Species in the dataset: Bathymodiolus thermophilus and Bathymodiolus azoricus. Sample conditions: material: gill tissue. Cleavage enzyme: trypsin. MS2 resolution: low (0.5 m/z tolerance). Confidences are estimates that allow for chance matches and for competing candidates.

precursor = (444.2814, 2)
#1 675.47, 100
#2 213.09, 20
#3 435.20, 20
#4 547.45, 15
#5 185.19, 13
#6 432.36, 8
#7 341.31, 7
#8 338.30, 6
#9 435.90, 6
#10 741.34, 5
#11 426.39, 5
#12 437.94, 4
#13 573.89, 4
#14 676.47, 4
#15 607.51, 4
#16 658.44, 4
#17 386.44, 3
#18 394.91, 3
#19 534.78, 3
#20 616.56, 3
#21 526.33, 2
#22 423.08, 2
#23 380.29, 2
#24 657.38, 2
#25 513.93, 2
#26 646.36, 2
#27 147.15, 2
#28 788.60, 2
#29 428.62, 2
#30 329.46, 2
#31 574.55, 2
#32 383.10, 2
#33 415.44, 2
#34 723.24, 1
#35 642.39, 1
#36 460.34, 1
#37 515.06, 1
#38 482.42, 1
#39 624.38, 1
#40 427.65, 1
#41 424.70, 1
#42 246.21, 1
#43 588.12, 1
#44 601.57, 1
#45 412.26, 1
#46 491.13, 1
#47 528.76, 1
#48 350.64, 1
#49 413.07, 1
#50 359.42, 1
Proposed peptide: VIQSTIVK (confidence 99%)
Mods: none
Molecular formula: C40H74N10O12
Theoretical neutral mass: 886.5488 Da
Precursor error: -0.6 ppm
Share of listed intensity explained: 69%
Measured neutral mass: 886.548 Da
Interpreted peaks: 675.47 [y6], 213.09 [b2], 435.20 [parent-H2O²⁺], 547.45 [y5], 185.19 [a2], 338.30 [y6²⁺], 741.34 [b7], 676.47 [y6+i], 658.44 [y6-NH3], 394.91 [y7²⁺], 657.38 [y6-H2O], 147.15 [y1], 788.60 [y7]